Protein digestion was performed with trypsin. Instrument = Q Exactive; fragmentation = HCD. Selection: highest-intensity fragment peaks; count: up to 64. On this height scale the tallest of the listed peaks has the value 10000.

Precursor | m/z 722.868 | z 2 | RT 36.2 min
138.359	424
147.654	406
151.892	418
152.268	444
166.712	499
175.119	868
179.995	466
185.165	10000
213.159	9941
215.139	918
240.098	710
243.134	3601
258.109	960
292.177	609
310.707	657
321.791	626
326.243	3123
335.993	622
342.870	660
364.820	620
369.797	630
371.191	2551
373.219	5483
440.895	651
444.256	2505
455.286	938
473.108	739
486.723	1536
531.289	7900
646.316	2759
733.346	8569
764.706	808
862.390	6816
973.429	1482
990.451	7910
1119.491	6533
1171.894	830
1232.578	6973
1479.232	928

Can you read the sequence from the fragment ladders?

For the precursor at m/z 722.868 in charge state 2+, the neutral mass is 1443.721 Da.

y series, C-terminal residue first, counted from water plus a proton (19.018):
y1 175.119: +156.101 = R
y3 373.219: +198.100 = a gap that could be P + T
y4 444.256: +71.037 = A
y5 531.289: +87.033 = S
y6 646.316: +115.027 = D
y7 733.346: +87.030 = S
y8 862.390: +129.044 = E
y9 990.451: +128.061 = Q
y10 1119.491: +129.040 = E
y11 1232.578: +113.087 = L/I
Mass difference, last y ion to MH+: 212.15 = a gap that could be L/I + V

b fragments, read from the N-terminus, starting with one proton (1.007):
b2 213.159: +212.152 = a gap that could be L/I + V
b3 326.243: +113.084 = L/I
b4 455.286: +129.043 = E

Sequence with mass gaps: <gap 212.152>LEQESDSA<gap 198.100>R. Any L could be I.

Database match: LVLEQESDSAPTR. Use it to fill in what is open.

212.152 Da is LV, whose residues add up to 212.152.
198.100 Da is PT, whose residues add up to 198.100.
Peptide mass: 1443.721 Da (calculated).

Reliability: 99%
Ions assigned:
175.119 y1+
373.219 y3+
444.256 y4+
531.289 y5+
646.316 y6+
733.346 y7+
862.390 y8+
990.451 y9+
1119.491 y10+
1232.578 y11+
213.159 b2+
326.243 b3+
455.286 b4+
973.429 y9-NH3+
486.723 y9-H2O++
185.165 a2+
215.139 int. LE-CO
240.098 int. EQ-H2O
243.134 int. LE
258.109 int. EQ
371.191 int. LEQ